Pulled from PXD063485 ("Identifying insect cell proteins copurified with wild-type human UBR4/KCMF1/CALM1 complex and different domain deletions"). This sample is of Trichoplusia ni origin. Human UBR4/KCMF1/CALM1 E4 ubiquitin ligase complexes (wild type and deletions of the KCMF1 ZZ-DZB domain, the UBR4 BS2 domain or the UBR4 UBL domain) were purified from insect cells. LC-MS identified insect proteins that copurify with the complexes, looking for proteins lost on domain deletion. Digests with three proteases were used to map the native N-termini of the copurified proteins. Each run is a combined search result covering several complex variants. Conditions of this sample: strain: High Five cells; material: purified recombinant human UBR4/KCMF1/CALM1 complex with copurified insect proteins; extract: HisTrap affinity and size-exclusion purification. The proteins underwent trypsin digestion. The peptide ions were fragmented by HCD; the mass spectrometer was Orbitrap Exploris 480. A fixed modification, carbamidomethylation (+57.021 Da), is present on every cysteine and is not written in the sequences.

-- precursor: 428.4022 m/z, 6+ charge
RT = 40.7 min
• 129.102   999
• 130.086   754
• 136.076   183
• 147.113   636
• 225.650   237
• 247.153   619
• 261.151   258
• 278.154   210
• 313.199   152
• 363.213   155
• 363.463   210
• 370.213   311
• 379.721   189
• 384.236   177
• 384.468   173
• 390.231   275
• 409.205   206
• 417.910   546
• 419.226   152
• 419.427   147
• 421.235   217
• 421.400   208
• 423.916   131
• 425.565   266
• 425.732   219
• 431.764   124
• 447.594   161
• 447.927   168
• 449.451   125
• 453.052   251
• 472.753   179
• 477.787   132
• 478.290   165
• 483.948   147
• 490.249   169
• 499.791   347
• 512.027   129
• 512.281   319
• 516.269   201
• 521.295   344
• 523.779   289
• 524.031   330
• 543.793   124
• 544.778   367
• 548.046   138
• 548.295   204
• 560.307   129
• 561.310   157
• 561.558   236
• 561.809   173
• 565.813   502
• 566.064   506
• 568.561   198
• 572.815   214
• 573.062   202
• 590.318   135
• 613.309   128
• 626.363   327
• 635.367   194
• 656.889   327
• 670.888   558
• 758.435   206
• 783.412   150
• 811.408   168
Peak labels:
147.113  y1 +K
278.154  y2 +M
758.435  y7
379.721  y7 2+
472.753  y9 2+ +GE
516.269  y10 2+ +S
544.778  y11 2+ +G
613.309  y12 2+ +H
409.205  y12 3+
490.249  y15 3+ +ATA
313.199  b2 +(carb)-LR
384.236  b3 +A
521.295  b4 +H
261.151  b4 2+
499.791  b8 2+
390.231  b10 3+ +VA
635.367  b11 2+ +T
423.916  b11 3+
670.888  b12 2+ +A
447.594  b12 3+
560.307  b16 3+
130.086  y1-NH3
626.363  b11-H2O 2+
129.102  a1
425.565  p-NH3 6+
478.290  internal RAHL
425.732  p-NH3 6+ 13C
447.927  b12 3+ 13C
Hits:
- (carb)-LRAHLARHVATAHGSGEGARPVMK (0.75)